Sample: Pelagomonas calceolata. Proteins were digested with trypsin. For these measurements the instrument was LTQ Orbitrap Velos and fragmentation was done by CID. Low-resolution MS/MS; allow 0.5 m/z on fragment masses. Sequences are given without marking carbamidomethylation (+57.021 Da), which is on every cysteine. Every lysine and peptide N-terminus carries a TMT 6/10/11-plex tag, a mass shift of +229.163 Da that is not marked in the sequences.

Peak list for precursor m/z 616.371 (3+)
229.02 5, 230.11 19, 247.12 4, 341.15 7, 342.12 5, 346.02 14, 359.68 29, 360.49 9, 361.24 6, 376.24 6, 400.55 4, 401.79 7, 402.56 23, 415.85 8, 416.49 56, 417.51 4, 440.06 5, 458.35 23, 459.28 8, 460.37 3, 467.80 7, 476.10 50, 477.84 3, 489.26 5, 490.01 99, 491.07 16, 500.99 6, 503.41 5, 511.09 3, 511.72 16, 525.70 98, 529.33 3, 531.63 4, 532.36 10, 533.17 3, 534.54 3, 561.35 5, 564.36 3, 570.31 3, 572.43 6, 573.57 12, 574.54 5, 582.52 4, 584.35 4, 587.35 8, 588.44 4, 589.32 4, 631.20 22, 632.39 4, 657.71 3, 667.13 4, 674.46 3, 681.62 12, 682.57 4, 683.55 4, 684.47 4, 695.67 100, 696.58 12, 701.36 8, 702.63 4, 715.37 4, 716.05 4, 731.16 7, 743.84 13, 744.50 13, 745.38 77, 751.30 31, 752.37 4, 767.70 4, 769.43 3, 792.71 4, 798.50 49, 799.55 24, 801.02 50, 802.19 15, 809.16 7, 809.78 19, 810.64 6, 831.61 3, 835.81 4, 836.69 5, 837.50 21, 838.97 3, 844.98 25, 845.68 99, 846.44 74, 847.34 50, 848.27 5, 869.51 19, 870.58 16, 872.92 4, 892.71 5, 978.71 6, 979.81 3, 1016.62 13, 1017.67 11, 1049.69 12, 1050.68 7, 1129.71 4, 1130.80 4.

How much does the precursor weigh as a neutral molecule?
1846.091 Da. Working: subtract the proton mass 1.00728 from the m/z, then multiply by 3.

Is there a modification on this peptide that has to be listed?
No modification to report.

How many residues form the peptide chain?
Length: 12 residues.

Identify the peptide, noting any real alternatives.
{"MKLFAPNEVLAR": 0.99}

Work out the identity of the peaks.
  359.68 b2 2+
  361.24 b1
  416.49 b3 2+
  458.35 y4
  459.28 y4 isotope
  490.01 b4 2+
  525.70 b5 2+
  587.35 y5
  588.44 y5 isotope
  631.20 b7 2+
  695.67 b8 2+
  701.36 y6
  743.84 y11 2+
  745.38 b9 2+
  798.50 y7
  799.55 y7 isotope
  831.61 b3
  869.51 y8
  978.71 b4
  979.81 b4 isotope
  1016.62 y9
  1017.67 y9 isotope
  1049.69 b5
  1050.68 b5 isotope
  1129.71 y10

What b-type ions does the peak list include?
b1, b2, b3, b4, b5, b7, b8 and b9.

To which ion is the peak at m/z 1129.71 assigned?
Peak at m/z 1129.71, assigned y10: the last 10 residues (LFAPNEVLAR), charge 1+.